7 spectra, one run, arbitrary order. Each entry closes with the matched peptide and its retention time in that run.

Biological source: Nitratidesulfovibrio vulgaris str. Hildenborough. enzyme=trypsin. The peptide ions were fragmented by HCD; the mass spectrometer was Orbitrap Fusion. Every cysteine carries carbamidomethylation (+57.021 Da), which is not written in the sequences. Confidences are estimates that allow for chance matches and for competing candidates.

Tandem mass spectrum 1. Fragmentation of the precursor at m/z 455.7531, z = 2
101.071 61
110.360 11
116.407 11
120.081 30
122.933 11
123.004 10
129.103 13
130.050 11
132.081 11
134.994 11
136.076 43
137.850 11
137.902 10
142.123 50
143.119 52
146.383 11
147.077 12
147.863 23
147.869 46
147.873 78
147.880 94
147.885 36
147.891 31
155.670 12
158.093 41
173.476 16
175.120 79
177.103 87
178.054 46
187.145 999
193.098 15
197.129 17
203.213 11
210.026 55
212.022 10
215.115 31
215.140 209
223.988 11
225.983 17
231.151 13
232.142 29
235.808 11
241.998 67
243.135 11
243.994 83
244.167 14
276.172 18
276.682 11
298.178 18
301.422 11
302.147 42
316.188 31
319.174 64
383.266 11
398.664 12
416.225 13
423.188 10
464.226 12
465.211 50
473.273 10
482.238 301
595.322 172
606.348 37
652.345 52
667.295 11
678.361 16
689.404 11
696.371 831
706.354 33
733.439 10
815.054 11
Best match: TITIYSGR, probability 99%
Explained peaks: 136.076 [imm. Y], 158.093 [y1-NH3], 175.120 [y1], 187.145 [a2], 197.129 [b2-H2O], 215.115 [y2-NH3], 215.140 [b2], 232.142 [y2], 298.178 [b3-H2O], 302.147 [y3-NH3], 316.188 [b3], 319.174 [y3], 464.226 [y4-H2O], 465.211 [y4-NH3], 482.238 [y4], 595.322 [y5], 678.361 [y6-H2O], 696.371 [y6]
tR = 27.5 min

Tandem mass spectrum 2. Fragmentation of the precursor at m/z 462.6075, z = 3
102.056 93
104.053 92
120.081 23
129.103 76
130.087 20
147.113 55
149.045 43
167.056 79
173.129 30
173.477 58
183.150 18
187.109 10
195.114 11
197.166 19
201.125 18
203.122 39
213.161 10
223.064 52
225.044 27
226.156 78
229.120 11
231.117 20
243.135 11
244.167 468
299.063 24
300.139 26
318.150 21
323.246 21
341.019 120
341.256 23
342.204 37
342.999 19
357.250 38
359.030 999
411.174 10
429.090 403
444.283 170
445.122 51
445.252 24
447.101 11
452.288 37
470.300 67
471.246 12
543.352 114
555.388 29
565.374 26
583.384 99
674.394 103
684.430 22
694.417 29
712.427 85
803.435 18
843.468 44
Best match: KLVELEMVSLPK, probability 99%
Explained peaks: 102.056 [imm. E], 104.053 [imm. M], 129.103 [y1-H2O], 130.087 [y1-NH3], 147.113 [y1], 226.156 [y2-H2O], 244.167 [y2], 300.139 [int. MVS-H2O], 318.150 [int. MVS], 323.246 [b3-H2O], 341.256 [b3], 342.204 [int. LVE], 357.250 [y3], 444.283 [y4], 452.288 [b4-H2O], 470.300 [b4], 471.246 [int. VELE], 543.352 [y5], 555.388 [a5], 565.374 [b5-H2O], 583.384 [b5], 674.394 [y6], 684.430 [a6], 694.417 [b6-H2O], 712.427 [b6], 803.435 [y7], 843.468 [b7]
tR = 106.2 min

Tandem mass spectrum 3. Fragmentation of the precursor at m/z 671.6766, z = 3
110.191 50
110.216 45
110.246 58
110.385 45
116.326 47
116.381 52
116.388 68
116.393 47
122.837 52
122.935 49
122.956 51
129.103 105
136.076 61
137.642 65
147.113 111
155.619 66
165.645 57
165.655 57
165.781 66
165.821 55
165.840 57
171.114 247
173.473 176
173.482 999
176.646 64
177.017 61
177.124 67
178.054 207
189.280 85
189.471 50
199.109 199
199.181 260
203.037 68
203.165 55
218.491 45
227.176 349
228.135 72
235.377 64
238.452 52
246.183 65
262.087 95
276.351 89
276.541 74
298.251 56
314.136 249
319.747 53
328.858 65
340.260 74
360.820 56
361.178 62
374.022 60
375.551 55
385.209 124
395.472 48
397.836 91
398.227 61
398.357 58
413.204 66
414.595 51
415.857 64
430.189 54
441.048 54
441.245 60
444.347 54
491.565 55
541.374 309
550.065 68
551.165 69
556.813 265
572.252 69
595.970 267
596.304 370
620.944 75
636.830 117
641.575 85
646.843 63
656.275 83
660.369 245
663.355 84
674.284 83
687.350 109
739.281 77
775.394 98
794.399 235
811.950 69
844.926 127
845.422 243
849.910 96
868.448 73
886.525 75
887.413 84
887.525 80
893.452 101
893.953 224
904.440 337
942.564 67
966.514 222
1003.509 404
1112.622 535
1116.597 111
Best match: GGLPTDVTCPECGKPVVVK, probability 99%
Explained peaks: 129.103 [y1-H2O], 147.113 [y1], 228.135 [b3], 246.183 [y2], 541.374 [y5], 556.813 [y10^2], 595.970 [y16^3], 596.304 [y16^3 13C], 636.830 [y11^2], 687.350 [y12^2], 794.399 [y14^2], 844.926 [y15^2], 845.422 [y15^2 13C], 886.525 [y8], 887.525 [y8 13C], 893.452 [y16^2], 1112.622 [y10]
Further peaks fit a co-eluting peptide: ILIVEDSPSTLR (2+), giving 227.176 [b2], 340.260 [b3], 660.369 [y6], 775.394 [y7], 904.440 [y8], 1003.509 [y9], 1116.597 [y10]
tR = 56.3 min

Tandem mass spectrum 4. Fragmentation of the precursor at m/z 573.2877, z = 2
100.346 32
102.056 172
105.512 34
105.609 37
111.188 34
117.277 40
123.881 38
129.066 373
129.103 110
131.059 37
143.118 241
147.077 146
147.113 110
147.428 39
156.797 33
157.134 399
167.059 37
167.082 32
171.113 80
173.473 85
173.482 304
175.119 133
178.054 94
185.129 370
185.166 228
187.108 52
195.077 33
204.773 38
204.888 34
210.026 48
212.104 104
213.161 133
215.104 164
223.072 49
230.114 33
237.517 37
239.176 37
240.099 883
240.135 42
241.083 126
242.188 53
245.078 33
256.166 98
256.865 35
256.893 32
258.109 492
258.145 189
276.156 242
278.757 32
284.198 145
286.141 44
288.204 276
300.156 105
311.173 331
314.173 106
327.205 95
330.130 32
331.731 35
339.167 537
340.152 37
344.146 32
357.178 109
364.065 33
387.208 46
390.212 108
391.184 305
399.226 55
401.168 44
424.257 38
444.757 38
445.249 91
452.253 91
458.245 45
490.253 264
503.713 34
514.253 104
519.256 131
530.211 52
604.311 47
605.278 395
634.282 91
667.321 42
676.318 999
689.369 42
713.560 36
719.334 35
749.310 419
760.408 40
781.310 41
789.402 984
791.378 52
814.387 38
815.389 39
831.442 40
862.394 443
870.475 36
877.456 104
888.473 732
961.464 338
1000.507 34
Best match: EQVLADVDEK, probability 99%
Explained peaks: 102.056 [a1], 129.103 [y1-H2O], 147.113 [y1], 185.166 [int. VL-CO], 187.108 [int. DV-CO], 213.161 [int. VL], 215.104 [int. DV], 230.114 [a2], 240.099 [b2-H2O], 241.083 [b2-NH3], 245.078 [int. DE], 258.109 [b2], 258.145 [y2-H2O], 276.156 [y2], 286.141 [int. ADV], 300.156 [int. LAD], 330.130 [int. DVD], 339.167 [b3-H2O], 340.152 [b3-NH3], 344.146 [int. VDE], 357.178 [b3], 391.184 [y3], 399.226 [int. VLAD], 401.168 [int. ADVD], 452.253 [b4-H2O], 490.253 [y4], 605.278 [y5], 676.318 [y6], 789.402 [y7], 888.473 [y8]
Further peaks fit a co-eluting peptide: AIVIDDEGGTR (2+), giving 175.119 [y1], 185.129 [b2], 284.198 [b3], 390.212 [y4], 519.256 [y5], 634.282 [y6], 749.310 [y7], 862.394 [y8], 961.464 [y9]
tR = 29.1 min

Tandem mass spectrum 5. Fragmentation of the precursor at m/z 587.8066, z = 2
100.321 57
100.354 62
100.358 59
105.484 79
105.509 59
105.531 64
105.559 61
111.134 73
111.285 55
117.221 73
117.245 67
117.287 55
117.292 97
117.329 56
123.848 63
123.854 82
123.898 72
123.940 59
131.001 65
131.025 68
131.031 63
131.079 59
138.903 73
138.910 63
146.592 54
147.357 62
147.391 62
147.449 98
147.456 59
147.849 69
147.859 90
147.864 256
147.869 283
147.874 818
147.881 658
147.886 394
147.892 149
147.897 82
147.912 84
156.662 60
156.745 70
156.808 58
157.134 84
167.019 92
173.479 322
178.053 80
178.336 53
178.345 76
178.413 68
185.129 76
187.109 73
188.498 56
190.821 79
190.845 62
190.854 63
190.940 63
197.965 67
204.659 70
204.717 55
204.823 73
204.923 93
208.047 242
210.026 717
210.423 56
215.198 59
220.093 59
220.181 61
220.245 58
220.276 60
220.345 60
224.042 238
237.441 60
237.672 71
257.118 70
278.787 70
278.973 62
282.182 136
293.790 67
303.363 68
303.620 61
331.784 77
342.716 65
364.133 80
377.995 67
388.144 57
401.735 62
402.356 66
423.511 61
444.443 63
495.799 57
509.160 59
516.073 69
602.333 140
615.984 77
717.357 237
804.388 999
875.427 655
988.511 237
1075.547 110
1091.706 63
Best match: VSLASDQEGLR, probability 99%
Explained peaks: 187.109 [b2], 282.182 [b3-H2O], 602.333 [y5], 717.357 [y6], 804.388 [y7], 875.427 [y8], 988.511 [y9], 1075.547 [y10]
tR = 31.9 min

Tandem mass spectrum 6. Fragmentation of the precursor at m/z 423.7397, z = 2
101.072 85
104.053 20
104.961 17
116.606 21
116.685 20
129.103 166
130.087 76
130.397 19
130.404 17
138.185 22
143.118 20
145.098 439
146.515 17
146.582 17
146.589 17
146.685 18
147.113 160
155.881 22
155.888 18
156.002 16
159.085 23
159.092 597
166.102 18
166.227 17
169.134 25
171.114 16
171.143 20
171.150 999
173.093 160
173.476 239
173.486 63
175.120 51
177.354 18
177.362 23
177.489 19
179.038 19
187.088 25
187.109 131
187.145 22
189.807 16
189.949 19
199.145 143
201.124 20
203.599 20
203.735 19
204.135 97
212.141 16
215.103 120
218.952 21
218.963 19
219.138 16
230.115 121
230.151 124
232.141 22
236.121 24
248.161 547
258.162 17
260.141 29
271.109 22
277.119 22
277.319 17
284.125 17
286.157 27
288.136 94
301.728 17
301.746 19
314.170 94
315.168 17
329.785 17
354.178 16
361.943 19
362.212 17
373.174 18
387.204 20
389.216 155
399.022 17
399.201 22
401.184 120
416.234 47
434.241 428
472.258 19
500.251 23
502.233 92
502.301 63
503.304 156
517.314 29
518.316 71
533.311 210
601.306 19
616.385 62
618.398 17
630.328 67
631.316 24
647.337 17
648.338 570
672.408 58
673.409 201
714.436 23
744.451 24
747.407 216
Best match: VVDVWTK, probability 99%
Explained peaks: 129.103 [y1-H2O], 130.087 [y1-NH3], 147.113 [y1], 159.092 [imm. W], 171.150 [a2], 187.109 [int. VD-CO], 199.145 [b2], 215.103 [int. VD], 230.151 [y2-H2O], 248.161 [y2], 258.162 [int. VW-CO], 260.141 [int. WT-CO], 286.157 [int. VW], 288.136 [int. WT], 314.170 [b3], 387.204 [int. VWT], 401.184 [int. DVW], 416.234 [y3-H2O], 434.241 [y3], 500.251 [int. VDVW], 502.233 [int. DVWT], 533.311 [y4], 630.328 [y5-H2O], 631.316 [y5-NH3], 648.338 [y5], 747.407 [y6]
Further peaks fit a co-eluting peptide: TAGLLGQGK (2+), giving 173.093 [b2], 204.135 [y2], 230.115 [b3], 389.216 [y4], 502.301 [y5], 672.408 [y7]
tR = 35.8 min

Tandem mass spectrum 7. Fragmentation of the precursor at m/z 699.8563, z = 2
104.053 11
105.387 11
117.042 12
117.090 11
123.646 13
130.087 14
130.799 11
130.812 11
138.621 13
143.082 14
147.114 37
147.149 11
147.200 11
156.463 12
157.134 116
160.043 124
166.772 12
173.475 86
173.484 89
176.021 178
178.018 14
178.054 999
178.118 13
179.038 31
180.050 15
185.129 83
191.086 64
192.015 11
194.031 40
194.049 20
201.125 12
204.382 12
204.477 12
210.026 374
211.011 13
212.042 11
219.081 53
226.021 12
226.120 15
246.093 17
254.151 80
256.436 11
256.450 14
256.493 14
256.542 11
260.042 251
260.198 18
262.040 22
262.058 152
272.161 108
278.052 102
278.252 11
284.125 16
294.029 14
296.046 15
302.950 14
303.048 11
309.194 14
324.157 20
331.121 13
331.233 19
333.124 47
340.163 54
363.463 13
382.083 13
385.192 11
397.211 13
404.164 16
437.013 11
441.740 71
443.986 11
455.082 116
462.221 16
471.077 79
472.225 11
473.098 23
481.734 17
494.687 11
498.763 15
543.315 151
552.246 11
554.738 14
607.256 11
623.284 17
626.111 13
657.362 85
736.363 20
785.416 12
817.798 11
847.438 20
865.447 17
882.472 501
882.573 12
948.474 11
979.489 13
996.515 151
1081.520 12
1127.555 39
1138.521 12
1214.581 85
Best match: ALSMNPQNPDAIK, probability 99%
Explained peaks: 104.053 [imm. M], 130.087 [y1-NH3], 147.114 [y1], 157.134 [a2], 185.129 [b2], 254.151 [b3-H2O], 260.198 [y2], 272.161 [b3], 284.125 [int. PDA], 331.233 [y3], 333.124 [int. SMN], 340.163 [int. NPQ], 385.192 [b4-H2O], 397.211 [int. PDAI], 441.740 [y8^2], 498.763 [y9^2], 543.315 [y5], 552.246 [int. PQNPD], 623.284 [int. PQNPDA], 657.362 [y6], 785.416 [y7], 865.447 [y8-NH3], 882.472 [y8], 979.489 [y9-NH3], 996.515 [y9], 1127.555 [y10], 1214.581 [y11]
tR = 40.6 min